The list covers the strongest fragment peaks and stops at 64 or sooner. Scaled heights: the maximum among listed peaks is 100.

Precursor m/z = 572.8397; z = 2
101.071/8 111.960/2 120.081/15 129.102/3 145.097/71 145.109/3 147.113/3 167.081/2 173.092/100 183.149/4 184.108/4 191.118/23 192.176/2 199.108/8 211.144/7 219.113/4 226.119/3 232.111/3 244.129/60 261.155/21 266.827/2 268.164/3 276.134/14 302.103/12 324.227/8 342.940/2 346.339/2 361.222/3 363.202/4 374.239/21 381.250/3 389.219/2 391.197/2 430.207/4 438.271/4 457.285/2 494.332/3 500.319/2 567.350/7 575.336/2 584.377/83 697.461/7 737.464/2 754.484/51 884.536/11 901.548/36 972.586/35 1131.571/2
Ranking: {"TAAFGLPILNK": 0.99}
PTMs: none | Elemental formula: C54H89N13O14 | Precursor mass error: -0.3 ppm | Backbone bonds with an ion: 8 of 10 | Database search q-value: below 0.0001 | Measured neutral mass: 1143.665 Da | Stretches of unproven order: T1-A2, P7-I8
What each peak is:
120.081 → Imm-F
129.102 → y1-H2O
145.097 → a2
147.113 → y1
173.092 → b2
183.149 → int(LP-CO)
191.118 → int(AF-CO)
211.144 → int(LP)
219.113 → int(AF)
226.119 → b3-H2O
244.129 → b3
261.155 → y2
268.164 → int(GLP)
276.134 → int(AFG)
324.227 → int(LPI)
363.202 → a4
374.239 → y3
381.250 → int(GLPI)
389.219 → int(AFGL)
391.197 → b4
430.207 → b5-H2O
438.271 → int(PILN)
567.350 → y5-NH3
584.377 → y5
697.461 → y6
754.484 → y7
901.548 → y8
972.586 → y9

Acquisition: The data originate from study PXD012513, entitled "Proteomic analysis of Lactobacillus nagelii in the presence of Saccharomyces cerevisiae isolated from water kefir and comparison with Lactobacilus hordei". Sample details: organism: Liquorilactobacillus hordei; strain: TMW 1.1822; material: whole culture cells; treatment: none (single culture); time: 10 hour; medium: water kefir medium. Proteins were subjected to digestion with trypsin. Precursors were fragmented using HCD; instrument: Q Exactive HF.